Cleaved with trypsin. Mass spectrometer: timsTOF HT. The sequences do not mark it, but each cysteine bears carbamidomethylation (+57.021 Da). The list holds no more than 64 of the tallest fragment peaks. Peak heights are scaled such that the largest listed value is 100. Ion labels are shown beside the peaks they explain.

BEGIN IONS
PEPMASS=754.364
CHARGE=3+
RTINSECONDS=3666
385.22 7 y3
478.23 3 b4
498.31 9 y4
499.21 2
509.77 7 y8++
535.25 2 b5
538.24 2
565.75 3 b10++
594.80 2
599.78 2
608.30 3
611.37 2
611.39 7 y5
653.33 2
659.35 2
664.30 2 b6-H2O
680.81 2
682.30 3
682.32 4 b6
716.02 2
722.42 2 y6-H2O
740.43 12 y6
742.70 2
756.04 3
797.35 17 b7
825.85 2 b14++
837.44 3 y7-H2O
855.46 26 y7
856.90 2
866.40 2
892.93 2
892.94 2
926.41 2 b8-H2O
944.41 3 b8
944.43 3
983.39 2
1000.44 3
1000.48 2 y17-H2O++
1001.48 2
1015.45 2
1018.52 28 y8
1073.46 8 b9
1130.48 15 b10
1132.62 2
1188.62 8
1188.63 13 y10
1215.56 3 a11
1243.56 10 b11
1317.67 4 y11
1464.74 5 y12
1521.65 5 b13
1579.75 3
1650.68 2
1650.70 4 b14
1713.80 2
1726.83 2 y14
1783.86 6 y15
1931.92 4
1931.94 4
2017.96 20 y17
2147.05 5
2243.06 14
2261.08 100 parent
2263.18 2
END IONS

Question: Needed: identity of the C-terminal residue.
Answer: That is lysine (K).

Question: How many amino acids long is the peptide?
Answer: 19 residues in total.

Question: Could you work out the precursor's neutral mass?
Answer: It comes to 2260.070 Da, via (m/z − 1.00728) × 3.

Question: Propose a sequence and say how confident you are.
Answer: DKSFGFDFEGIYDEIITHK (confidence 99%)

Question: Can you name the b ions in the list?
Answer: b4, b5, b6, b7, b8, b9, b10, b11, b13 and b14.

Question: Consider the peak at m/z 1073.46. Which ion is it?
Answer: m/z 1073.46 is labelled b9, which refers to the first 9 residues (DKSFGFDFE), charge 1+.

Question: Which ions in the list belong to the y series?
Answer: y3, y4, y5, y6, y7, y8, y10, y11, y12, y14, y15 and y17.